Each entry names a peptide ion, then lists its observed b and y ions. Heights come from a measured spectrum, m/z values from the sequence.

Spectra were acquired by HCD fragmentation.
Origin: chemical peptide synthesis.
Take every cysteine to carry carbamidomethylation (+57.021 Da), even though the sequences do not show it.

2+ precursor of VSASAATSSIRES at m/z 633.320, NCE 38
106.050,2 <y1>
187.108,38 <b2>
258.145,8 <b3>
345.177,6 <b4>
391.194,16 <y3>
416.214,2 <b5>
487.251,4 <b6>
504.278,11 <y4>
591.310,28 <y5>
678.342,52 <y6>
762.363,3 <b9>
779.389,92 <y7>
850.427,100 <y8>
921.464,60 <y9>
1008.496,60 <y10>
1079.533,35 <y11>
1166.565,30 <y12>

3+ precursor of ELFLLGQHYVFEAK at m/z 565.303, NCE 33
147.113,27 <y1>
218.150,58 <y2>
243.134,26 <b2>
347.193,8 <y3>
390.202,6 <b3>
447.229,34 <y7²⁺>
494.261,19 <y4>
511.259,3 <y8²⁺>
539.769,70 <y9²⁺>
593.329,15 <y5>
596.311,100 <y10²⁺>
652.854,38 <y11²⁺>
726.388,27 <y12²⁺>
756.393,28 <y6>
782.930,1 <y13²⁺>
893.452,26 <y7>
1021.510,2 <y8>
1078.532,15 <y9>
1191.616,7 <y10>

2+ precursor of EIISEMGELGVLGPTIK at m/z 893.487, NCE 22
147.113,14 <y1>
243.134,44 <b2>
260.197,5 <y2>
356.218,25 <b3>
361.245,2 <y3>
443.250,8 <b4>
458.297,48 <y4>
515.319,100 <y5>
572.293,20 <b5>
628.403,56 <y6>
672.366,2 <y13²⁺>
703.333,24 <b6>
715.882,7 <y14²⁺>
727.471,21 <y7>
760.355,10 <b7>
772.424,26 <y15²⁺>
784.493,92 <y8>
889.397,31 <b8>
897.577,42 <y9>
1002.481,26 <b9>
1026.619,17 <y10>
1059.503,13 <b10>
1083.641,82 <y11>
1158.571,23 <b11>
1214.681,48 <y12>
1271.655,18 <b12>
1328.677,14 <b13>
1343.724,15 <y13>
1430.756,39 <y14>
1526.777,2 <b15>
1543.840,8 <y15>
1639.861,2 <b16>

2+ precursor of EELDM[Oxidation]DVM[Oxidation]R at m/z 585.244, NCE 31
175.119,100 <y1>
259.092,60 <b2>
322.154,13 <y2>
421.223,24 <y3>
456.202,21 <y7²⁺>
536.250,43 <y4>
683.285,65 <y5>
798.312,97 <y6>
911.396,52 <y7>

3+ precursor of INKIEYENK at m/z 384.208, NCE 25
147.113,7 <y1>
228.134,2 <b2>
235.160,1 <b4²⁺>
261.156,22 <y2>
277.134,2 <y4²⁺>
299.682,1 <b5²⁺>
356.229,15 <b3>
381.213,1 <b6²⁺>
390.198,6 <y3>
398.198,1 <y6²⁺>
445.735,1 <b7²⁺>
462.245,23 <y7²⁺>
469.313,1 <b4>
519.267,100 <y8²⁺>
553.262,19 <y4>
598.356,1 <b5>
682.304,28 <y5>
761.419,1 <b6>
795.388,39 <y6>
890.462,1 <b7>
923.483,1 <y7>

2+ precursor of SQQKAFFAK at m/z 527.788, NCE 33
147.113,99 <y1>
216.098,100 <b2>
218.150,64 <y2>
344.156,17 <b3>
345.682,2 <b6²⁺>
365.218,41 <y3>
420.242,5 <y7²⁺>
472.251,6 <b4>
484.272,6 <y8²⁺>
512.287,38 <y4>
543.289,18 <b5>
583.324,76 <y5>
690.357,27 <b6>
711.419,65 <y6>
837.425,13 <b7>
839.477,70 <y7>
908.462,8 <b8>

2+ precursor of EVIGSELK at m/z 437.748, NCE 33
147.113,100 <y1>
399.224,25 <b4>
476.271,69 <y4>
615.298,8 <b6>
728.383,5 <b7>

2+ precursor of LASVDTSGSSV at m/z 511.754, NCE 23
118.086,77 <y1>
185.128,69 <b2>
205.118,100 <y2>
272.160,25 <b3>
436.204,54 <y5>
486.256,21 <b5>
537.251,32 <y6>
587.304,14 <b6>
652.278,16 <y7>
731.357,17 <b8>
818.389,22 <b9>
838.379,20 <y9>
905.421,23 <b10>

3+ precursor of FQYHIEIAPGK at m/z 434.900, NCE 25
147.113,11 <y1>
151.097,2 <y3²⁺>
186.616,1 <y4²⁺>
204.134,11 <y2>
243.158,1 <y5²⁺>
276.134,24 <b2>
288.632,4 <b4²⁺>
301.187,88 <y3>
345.174,2 <b5²⁺>
364.221,3 <y7²⁺>
372.224,24 <y4>
409.695,9 <b6²⁺>
432.751,40 <y8²⁺>
439.198,2 <b3>
466.237,2 <b7²⁺>
485.308,18 <y5>
501.756,1 <b8²⁺>
514.282,100 <y9²⁺>
550.282,1 <b9²⁺>
576.257,13 <b4>
578.311,23 <y10²⁺>
614.351,25 <y6>
689.341,2 <b5>
727.435,23 <y7>
818.383,7 <b6>
864.494,4 <y8>
931.467,3 <b7>
1002.504,4 <b8>
1027.557,1 <y9>

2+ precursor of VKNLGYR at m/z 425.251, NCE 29
175.119,11 <y1>
228.171,10 <b2>
342.214,4 <b3>
375.716,27 <y6²⁺>
395.204,13 <y3>
508.288,16 <y4>
622.331,100 <y5>
750.426,8 <y6>

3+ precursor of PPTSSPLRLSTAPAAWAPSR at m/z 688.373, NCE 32
175.119,12 <y1>
195.113,3 <b2>
359.204,6 <y3>
428.227,21 <y8²⁺>
430.241,11 <y4>
604.835,6 <b12²⁺>
614.328,3 <y12²⁺>
616.320,20 <y5>
680.361,3 <b7>
687.357,14 <y6>
724.399,5 <b15²⁺>
758.394,12 <y7>
797.447,28 <y15²⁺>
840.963,17 <y16²⁺>
852.957,4 <b17²⁺>
855.447,32 <y8>
884.479,32 <y17²⁺>
926.484,16 <y9>
935.003,50 <y18²⁺>
983.529,100 <y19²⁺>